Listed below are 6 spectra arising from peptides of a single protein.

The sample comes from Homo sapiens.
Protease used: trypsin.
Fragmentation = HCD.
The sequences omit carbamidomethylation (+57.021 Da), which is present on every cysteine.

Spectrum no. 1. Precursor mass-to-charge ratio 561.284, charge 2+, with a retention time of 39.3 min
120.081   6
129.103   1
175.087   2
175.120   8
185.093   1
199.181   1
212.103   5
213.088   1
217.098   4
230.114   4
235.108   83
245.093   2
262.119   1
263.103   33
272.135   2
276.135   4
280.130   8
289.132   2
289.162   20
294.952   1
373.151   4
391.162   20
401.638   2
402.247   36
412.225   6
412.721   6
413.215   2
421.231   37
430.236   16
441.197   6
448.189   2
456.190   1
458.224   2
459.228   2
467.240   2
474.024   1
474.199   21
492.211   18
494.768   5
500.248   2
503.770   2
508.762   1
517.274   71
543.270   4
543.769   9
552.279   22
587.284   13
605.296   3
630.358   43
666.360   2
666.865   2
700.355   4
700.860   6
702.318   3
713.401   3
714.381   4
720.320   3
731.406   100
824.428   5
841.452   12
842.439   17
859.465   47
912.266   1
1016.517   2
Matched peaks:
175.120 → y1
289.162 → y2
402.247 → y3
517.274 → y4
630.358 → y5
731.406 → y6
859.465 → y7
430.236 → y7++
503.770 → y8++
263.103 → b2
391.162 → b3
492.211 → b4
605.296 → b5
720.320 → b6
272.135 → y2-NH3
500.248 → y4-NH3
713.401 → y6-H2O
714.381 → y6-NH3
841.452 → y7-H2O
842.439 → y7-NH3
421.231 → y7-H2O++
494.768 → y8-H2O++
245.093 → b2-H2O
373.151 → b3-H2O
474.199 → b4-H2O
587.284 → b5-H2O
235.108 → a2
552.279 → p-H2O++
212.103 → internal-QT-H2O
230.114 → internal-QT
276.135 → internal-FQ
458.224 → internal-QTIN(deam)
120.081 → immonium F
Peptide candidates: {"DFQTIN(deam)LNR": 0.99}

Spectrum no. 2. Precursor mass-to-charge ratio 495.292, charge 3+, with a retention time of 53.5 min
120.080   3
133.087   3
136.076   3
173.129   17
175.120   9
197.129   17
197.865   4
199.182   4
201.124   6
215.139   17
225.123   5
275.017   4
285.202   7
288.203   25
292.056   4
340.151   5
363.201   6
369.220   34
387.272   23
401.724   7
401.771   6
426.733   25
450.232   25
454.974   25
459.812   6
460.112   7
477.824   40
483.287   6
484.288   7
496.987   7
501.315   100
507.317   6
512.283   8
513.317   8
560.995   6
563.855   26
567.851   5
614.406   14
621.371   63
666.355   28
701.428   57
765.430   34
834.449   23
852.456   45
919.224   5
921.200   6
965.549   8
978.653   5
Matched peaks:
175.120 → y1
288.203 → y2
387.272 → y3
501.315 → y4
614.406 → y5
701.428 → y6
507.317 → y9++
563.855 → y10++
621.371 → y11++
484.288 → y4-NH3
225.123 → b2-H2O
340.151 → b3-H2O
666.355 → b6-H2O
765.430 → b7-H2O
852.456 → b8-H2O
426.733 → b8-H2O++
965.549 → b9-H2O
215.139 → a2
173.129 → internal-SI-CO
201.124 → internal-SI
Peptide candidates: {"ELDLRGVSINVLR": 0.99}

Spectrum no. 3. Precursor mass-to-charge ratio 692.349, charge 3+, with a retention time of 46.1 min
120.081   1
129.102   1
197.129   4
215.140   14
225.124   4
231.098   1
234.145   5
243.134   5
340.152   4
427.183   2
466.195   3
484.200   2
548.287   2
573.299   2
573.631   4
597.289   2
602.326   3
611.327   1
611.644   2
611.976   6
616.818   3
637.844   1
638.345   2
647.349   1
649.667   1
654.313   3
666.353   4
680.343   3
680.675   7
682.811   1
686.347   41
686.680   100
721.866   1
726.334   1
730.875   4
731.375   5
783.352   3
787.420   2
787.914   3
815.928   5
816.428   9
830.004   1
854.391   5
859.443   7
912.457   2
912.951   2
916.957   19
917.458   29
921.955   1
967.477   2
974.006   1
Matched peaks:
234.145 → y2
597.289 → y5
654.313 → y6
783.352 → y7
854.391 → y8
967.477 → y9
548.287 → y10++
616.818 → y11++
666.353 → y12++
730.875 → y13++
787.420 → y14++
815.928 → y15++
859.443 → y16++
573.299 → y16+++
916.957 → y17++
611.644 → y17+++
243.134 → b2
611.327 → b11++
129.102 → y1-H2O
721.866 → y13-H2O++
225.124 → b2-H2O
340.152 → b3-H2O
427.183 → b4-H2O
484.200 → b5-H2O
726.334 → b7-H2O
602.326 → b11-H2O++
637.844 → b12-H2O++
215.140 → a2
686.347 → p-H2O+++
686.680 → p-NH3+++
120.081 → immonium F
573.631 → y16+++ isotope
731.375 → y13++ isotope
816.428 → y15++ isotope
917.458 → y17++ isotope
Peptide candidates: {"ELDSGLEVHKIAEGFSESK": 0.99}

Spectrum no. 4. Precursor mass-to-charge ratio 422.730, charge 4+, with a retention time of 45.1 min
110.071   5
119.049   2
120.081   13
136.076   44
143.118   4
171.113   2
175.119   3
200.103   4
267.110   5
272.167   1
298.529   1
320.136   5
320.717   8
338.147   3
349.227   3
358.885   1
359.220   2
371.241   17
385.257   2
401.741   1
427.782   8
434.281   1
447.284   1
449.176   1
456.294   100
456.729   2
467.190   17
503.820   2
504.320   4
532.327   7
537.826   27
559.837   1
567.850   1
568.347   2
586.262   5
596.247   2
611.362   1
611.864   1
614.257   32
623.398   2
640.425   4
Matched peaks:
175.119 → y1
640.425 → y5
320.717 → y5++
371.241 → y6++
427.782 → y7++
456.294 → y8++
537.826 → y9++
358.885 → y9+++
611.362 → y10++
267.110 → b2
338.147 → b3
467.190 → b4
614.257 → b5
623.398 → y5-NH3
320.136 → b3-H2O
449.176 → b4-H2O
596.247 → b5-H2O
586.262 → a5
143.118 → internal-GI-CO
171.113 → internal-GI
110.071 → immonium H
120.081 → immonium F
136.076 → immonium Y
359.220 → y9+++ isotope
611.864 → y10++ isotope
Peptide candidates: {"HEAEFYGITPLVRR": 0.99}

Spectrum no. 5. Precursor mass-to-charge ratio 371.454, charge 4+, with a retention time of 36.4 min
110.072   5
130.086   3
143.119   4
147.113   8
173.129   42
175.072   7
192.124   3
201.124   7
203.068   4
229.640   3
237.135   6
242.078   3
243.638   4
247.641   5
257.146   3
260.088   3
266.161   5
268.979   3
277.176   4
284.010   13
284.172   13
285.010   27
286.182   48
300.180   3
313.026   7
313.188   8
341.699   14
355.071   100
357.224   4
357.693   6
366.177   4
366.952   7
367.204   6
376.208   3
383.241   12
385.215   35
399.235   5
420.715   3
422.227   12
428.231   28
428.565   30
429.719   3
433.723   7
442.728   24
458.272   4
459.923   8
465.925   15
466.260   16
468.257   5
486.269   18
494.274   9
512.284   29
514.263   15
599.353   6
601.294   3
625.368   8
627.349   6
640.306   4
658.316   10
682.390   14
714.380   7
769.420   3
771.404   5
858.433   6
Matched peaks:
147.113 → y1
284.172 → y2
383.241 → y3
192.124 → y3++
512.284 → y4
625.368 → y5
313.188 → y5++
682.390 → y6
341.699 → y6++
769.420 → y7
385.215 → y7++
257.146 → y7+++
442.728 → y8++
428.231 → y11+++
465.925 → y12+++
201.124 → b2
357.224 → b3
486.269 → b4
243.638 → b4++
599.353 → b5
300.180 → b5++
714.380 → b6
357.693 → b6++
858.433 → b8
429.719 → b8++
130.086 → y1-NH3
266.161 → y2-H2O
494.274 → y4-H2O
247.641 → y4-H2O++
376.208 → y7-H2O++
433.723 → y8-H2O++
468.257 → b4-H2O
420.715 → b8-H2O++
173.129 → a2
458.272 → a4
366.952 → p-H2O++++
175.072 → internal-DS-CO
203.068 → internal-DS
237.135 → internal-VH
242.078 → internal-DSG-H2O
260.088 → internal-DSG
366.177 → internal-EVH
399.235 → internal-LRE
514.263 → internal-RELD
110.072 → immonium H
367.204 → p-H2O++++ isotope
428.565 → y11+++ isotope
466.260 → y12+++ isotope
Peptide candidates: {"SLRELDSGLEVHK": 0.99}

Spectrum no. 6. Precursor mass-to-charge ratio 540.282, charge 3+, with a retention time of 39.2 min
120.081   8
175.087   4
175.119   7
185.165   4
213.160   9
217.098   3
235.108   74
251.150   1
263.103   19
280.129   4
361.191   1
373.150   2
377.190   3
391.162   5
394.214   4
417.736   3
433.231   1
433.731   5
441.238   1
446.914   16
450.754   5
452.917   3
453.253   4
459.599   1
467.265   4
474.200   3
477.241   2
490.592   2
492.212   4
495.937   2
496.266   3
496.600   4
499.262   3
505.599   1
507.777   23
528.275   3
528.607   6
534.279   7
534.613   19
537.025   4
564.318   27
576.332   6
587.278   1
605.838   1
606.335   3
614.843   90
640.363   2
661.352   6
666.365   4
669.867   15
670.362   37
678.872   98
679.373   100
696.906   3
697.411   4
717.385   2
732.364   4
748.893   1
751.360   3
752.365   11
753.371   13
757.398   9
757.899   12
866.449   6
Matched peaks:
175.119 → y1
394.214 → y6++
450.754 → y7++
507.777 → y8++
564.318 → y9++
614.843 → y10++
678.872 → y11++
452.917 → y11+++
263.103 → b2
391.162 → b3
492.212 → b4
499.262 → y4-H2O
605.838 → y10-H2O++
606.335 → y10-NH3++
669.867 → y11-H2O++
670.362 → y11-NH3++
373.150 → b3-H2O
474.200 → b4-H2O
587.278 → b5-H2O
235.108 → a2
534.279 → p-H2O+++
120.081 → immonium F
453.253 → y11+++ isotope
679.373 → y11++ isotope
Peptide candidates: {"DFQTINLNRNVER": 0.99}

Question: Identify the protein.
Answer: BTB/POZ domain-containing protein KCTD3 (KCTD3, Q9Y597).

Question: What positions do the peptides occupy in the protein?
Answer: ELDLRGVSINVLR (82-94), HEAEFYGITPLVRR (95-108), DFQTINLNR (670-678), DFQTINLNRNVER (670-682), SLRELDSGLEVHK (718-730), ELDSGLEVHKIAEGFSESK (721-739).

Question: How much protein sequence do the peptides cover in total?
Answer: The coverage comes to 62 of 815 residues, or 8%.